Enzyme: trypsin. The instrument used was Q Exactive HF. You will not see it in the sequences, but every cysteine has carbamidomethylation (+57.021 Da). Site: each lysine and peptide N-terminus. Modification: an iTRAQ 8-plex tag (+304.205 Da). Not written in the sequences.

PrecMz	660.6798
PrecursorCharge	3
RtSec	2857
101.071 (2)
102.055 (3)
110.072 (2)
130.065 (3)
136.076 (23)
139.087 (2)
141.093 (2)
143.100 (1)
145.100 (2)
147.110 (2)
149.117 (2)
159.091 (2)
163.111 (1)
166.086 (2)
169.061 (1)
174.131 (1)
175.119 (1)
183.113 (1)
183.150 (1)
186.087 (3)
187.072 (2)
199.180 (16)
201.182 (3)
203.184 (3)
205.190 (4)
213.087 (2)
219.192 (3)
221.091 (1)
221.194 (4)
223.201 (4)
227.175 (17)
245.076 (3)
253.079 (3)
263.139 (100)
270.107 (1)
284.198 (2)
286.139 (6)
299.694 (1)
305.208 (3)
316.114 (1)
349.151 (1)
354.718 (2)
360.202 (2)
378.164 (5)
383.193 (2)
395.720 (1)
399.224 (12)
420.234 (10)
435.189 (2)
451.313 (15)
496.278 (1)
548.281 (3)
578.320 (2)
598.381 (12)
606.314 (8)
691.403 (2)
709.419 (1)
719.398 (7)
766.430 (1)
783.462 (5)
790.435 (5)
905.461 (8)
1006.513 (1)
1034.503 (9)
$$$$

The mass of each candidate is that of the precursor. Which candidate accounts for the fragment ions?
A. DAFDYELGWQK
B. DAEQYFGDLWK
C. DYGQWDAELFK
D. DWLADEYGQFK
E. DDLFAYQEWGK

D, DWLADEYGQFK. Per candidate, the matched b and y ions number 2 for A, 2 for B, 4 for C, 10 for D and 2 for E.

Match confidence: near certain, 99%
Fragment matches: 136.076 (Imm-Y), 451.313 (y1), 598.381 (y2), 420.234 (b1), 1034.503 (b6), 606.314 (b2), 905.461 (b5), 719.398 (b3), 790.435 (b4), 783.462 (y4), 305.208 (whole tag), 102.055 (Imm-E), 159.091 (Imm-W), 578.320 (a2), 101.071 (Imm-Q), 691.403 (a3), 766.430 (y4-17), 709.419 (y3-17), 316.114 (int. ADE), 1006.513 (a6), 299.694 (y2^2)